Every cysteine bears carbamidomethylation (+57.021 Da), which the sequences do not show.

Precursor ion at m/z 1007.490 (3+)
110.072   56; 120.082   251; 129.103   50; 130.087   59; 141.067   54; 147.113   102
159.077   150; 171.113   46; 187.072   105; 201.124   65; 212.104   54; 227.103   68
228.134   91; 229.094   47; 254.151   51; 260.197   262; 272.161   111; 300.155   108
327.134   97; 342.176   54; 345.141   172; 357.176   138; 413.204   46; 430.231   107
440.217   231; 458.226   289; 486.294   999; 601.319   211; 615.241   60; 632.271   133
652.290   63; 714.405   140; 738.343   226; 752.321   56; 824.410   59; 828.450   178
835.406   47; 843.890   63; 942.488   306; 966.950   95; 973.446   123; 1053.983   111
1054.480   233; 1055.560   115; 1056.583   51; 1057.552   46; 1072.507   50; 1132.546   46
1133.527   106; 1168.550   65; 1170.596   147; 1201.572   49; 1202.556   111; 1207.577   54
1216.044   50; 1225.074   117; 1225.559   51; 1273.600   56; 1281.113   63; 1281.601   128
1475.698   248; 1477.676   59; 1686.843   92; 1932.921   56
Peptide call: [+43.0058]-NFQHIGHVGWDPNTGFDLNNLDPELK
How sure: strong, 90%
Alternative assignments: none
Chemical formula: C135H194N38O42; Intensity explained: 55%; Protein: Actin nucleation-promoting factor WASL (WASL, O00401); Protein positions: 208-233; Taxon: Homo sapiens; Measured neutral mass: 3019.448 Da
Assignments:
mz,ion
486.294,y4
942.488,y8
260.197,y2
120.082,imm(F)
440.217,internal NLDP
601.319,y5
828.450,y7
159.077,internal TG
1170.596,y10
714.405,y6
632.271,internal PNTGFD
1055.560,y9
1202.556,b10-NH3
147.113,y1
1686.843,y15
228.134,internal LN
227.103,internal PE
843.890,b15-NH3(2+)
130.087,y1-NH3
110.072,imm(H)
141.067,internal TG-H2O
212.104,internal PN
342.176,internal LNN
129.103,y1-H2O
1072.507,y19(2+)
1201.572,b10-H2O
835.406,y15-NH3(2+)
229.094,internal NN
1132.546,y20-NH3(2+)
171.113,internal IG

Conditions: Sample: Homo sapiens. Note that fragmentation was by HCD.